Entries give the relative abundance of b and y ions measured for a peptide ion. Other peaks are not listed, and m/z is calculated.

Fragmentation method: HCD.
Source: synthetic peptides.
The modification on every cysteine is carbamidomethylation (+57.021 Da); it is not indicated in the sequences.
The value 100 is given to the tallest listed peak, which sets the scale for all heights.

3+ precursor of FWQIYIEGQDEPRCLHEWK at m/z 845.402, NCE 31
147.113 9 y1
333.192 42 y2
334.155 100 b2
462.214 74 b3
563.285 7 y8(2+)
575.298 12 b4
599.294 8 y4
627.806 4 y9(2+)
738.361 4 b5
777.860 32 y12(2+)
842.381 27 y13(2+)
872.408 4 y6
898.923 31 y14(2+)
980.455 58 y15(2+)
1028.509 13 y7
1036.986 26 b16(2+)
1037.509 100 b8
1101.507 73 b17(2+)
1125.562 18 y8
1194.547 2 b18(2+)
1254.605 12 y9
1369.632 2 y10

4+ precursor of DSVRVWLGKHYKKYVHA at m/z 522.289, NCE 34
203.066 24 b2
227.114 66 y2
229.622 8 b4(2+)
309.174 8 y5(2+)
326.182 13 y3
349.191 8 y8(3+)
372.195 8 b6(2+)
428.737 5 b7(2+)
448.591 8 y11(3+)
454.753 8 y7(2+)
458.236 34 b4
489.246 18 y4
510.617 5 y12(3+)
523.283 50 y8(2+)
533.304 11 b13(3+)
557.304 61 b5
587.330 8 y9(2+)
595.674 18 y14(3+)
615.841 100 y10(2+)
617.341 29 y5
628.697 82 y15(3+)
657.707 45 y16(3+)
666.367 16 b16(3+)
671.357 13 b11(2+)
672.383 66 y11(2+)
743.383 53 b6
745.436 16 y6
765.422 11 y12(2+)
908.499 18 y7
930.518 5 b15(2+)
1041.584 11 b9
1045.558 8 y8

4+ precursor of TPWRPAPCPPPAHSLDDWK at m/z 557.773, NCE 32
147.113 27 y1
199.108 17 b2
271.148 4 b4(2+)
319.674 2 b5(2+)
333.192 100 y2
355.193 15 b6(2+)
385.187 2 b3
403.719 8 b7(2+)
421.544 5 y11(3+)
448.219 9 y3
450.714 10 y7(2+)
483.734 24 b8(2+)
489.243 2 b13(3+)
507.238 7 y13(3+)
518.254 1 b14(3+)
532.261 6 b9(2+)
534.759 17 y9(2+)
541.288 9 b4
563.246 5 y4
580.787 5 b10(2+)
583.285 57 y10(2+)
615.302 4 y16(3+)
631.812 87 y11(2+)
638.341 3 b5
664.832 2 b12(2+)
676.330 7 y5
677.328 33 y17(3+)
709.378 35 b6
709.679 10 y18(3+)
711.827 5 y12(2+)
733.362 2 b13(2+)
760.354 3 y13(2+)
763.362 28 y6
844.398 3 y15(2+)
948.446 2 b17(2+)
966.461 13 b8
971.458 5 y8
1068.511 25 y9
1165.564 14 y10
1262.616 7 y11

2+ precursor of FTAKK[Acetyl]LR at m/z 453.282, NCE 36
175.119 25 y1
249.123 11 b2
288.203 17 y2
293.705 25 y4(2+)
329.224 25 y5(2+)
379.748 28 y6(2+)
458.309 57 y3
586.404 60 y4
657.441 100 y5
758.488 41 y6

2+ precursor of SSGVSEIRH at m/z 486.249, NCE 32
156.077 13 y1
175.071 14 b2
232.093 23 b3
312.178 8 y2
321.172 8 y5(2+)
331.161 7 b4
370.706 5 y6(2+)
399.217 15 y7(2+)
425.262 19 y3
442.733 13 y8(2+)
554.305 13 y4
641.337 100 y5
740.405 10 y6
797.426 35 y7
816.421 6 b8
884.458 2 y8

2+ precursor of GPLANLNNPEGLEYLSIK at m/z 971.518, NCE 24
147.113 13 y1
155.081 9 b2
260.197 12 y2
268.166 16 b3
339.203 20 b4
347.229 42 y3
453.246 11 b5
460.313 16 y4
566.330 18 b6
623.376 21 y5
680.373 11 b7
752.419 19 y6
794.416 24 b8
802.420 6 y14(2+)
837.938 8 y15(2+)
865.503 6 y7
891.468 2 b9
922.524 20 y8
943.007 3 y17(2+)
1020.511 5 b10
1051.567 5 y9
1077.532 2 b11
1148.620 100 y10
1190.616 5 b12
1262.663 30 y11
1319.659 7 b13
1376.706 43 y12
1482.722 3 b14
1489.790 15 y13
1595.806 5 b15
1603.833 16 y14
1674.870 5 y15
1682.838 2 b16
1787.954 1 y16
1795.922 1 b17